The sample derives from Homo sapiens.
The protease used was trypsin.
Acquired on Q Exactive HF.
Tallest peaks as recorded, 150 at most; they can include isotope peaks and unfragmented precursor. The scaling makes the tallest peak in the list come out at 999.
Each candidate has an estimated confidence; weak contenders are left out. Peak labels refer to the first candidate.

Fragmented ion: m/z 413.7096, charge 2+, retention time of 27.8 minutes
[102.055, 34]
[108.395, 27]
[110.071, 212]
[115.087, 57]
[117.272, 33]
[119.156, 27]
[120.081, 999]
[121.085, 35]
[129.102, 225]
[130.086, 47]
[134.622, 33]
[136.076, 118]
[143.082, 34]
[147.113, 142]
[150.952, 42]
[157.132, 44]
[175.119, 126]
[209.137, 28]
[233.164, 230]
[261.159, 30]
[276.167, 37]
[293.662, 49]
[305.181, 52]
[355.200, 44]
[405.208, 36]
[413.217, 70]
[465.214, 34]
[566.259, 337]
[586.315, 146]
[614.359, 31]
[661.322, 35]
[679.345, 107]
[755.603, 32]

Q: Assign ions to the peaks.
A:
ion	m/z
y1	147.113
y3	305.181
y4	465.214
y5	566.259
y6	679.345
b2	261.159
y1-H2O	129.102
y1-NH3	130.086
a2	233.164
Imm-F	120.081
Imm-F isotope	121.085

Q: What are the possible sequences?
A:
1. FLTC[Carbamidomethyl]GTK (prob. 98%)

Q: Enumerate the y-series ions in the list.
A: y1, y3, y4, y5 and y6.

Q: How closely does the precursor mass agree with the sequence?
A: Against the calculated m/z of 413.7100, the error is -1.0 ppm.

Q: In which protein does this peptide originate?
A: Phosphatidylinositol 4-phosphate 3-kinase C2 domain-containing subunit alpha (PIK3C2A, O00443), residues 801 to 807.